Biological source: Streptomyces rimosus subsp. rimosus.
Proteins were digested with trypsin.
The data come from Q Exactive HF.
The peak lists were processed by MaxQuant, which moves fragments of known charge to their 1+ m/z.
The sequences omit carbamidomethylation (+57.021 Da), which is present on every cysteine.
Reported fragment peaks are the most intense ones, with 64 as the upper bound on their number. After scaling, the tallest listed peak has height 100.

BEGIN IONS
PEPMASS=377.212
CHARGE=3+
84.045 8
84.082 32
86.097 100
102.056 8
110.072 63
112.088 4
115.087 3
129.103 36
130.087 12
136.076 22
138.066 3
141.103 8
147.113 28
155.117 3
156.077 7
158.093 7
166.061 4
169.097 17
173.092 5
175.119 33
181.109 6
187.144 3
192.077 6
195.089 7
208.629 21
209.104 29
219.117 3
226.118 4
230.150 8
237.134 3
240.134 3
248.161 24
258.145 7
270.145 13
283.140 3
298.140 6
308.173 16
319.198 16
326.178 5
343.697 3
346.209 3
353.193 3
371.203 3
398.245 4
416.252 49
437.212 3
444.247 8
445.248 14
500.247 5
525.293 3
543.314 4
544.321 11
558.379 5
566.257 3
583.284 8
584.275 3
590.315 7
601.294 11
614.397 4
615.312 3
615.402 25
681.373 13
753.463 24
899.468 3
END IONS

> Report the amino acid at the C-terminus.
Lysine (K)

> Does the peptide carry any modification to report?
No, none.

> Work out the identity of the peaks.
  147.113 y1 +K
  248.161 y2 +T
  319.198 y3 +A
  416.252 y4 +P
  208.629 y4(2+)
  371.203 b4
  500.247 b5 +E
  601.294 b6 +T
  129.103 y1-H2O
  130.087 y1-NH3
  230.150 y2-H2O
  398.245 y4-H2O
  283.140 b3-NH3
  353.193 b4-H2O
  583.284 b6-H2O
  270.145 internal PAT
  84.045 E-H2O immonium
  84.082 K-NH3 immonium
  86.097 L/I immonium
  102.056 E immonium

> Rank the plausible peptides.
GNKAETLPATK (0.99)

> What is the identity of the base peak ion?
You are looking at L/I immonium at m/z 86.097, which corresponds to the immonium ion of leucine or isoleucine.

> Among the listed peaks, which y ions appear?
y1, y2, y3 and y4.

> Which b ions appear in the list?
b4, b5 and b6.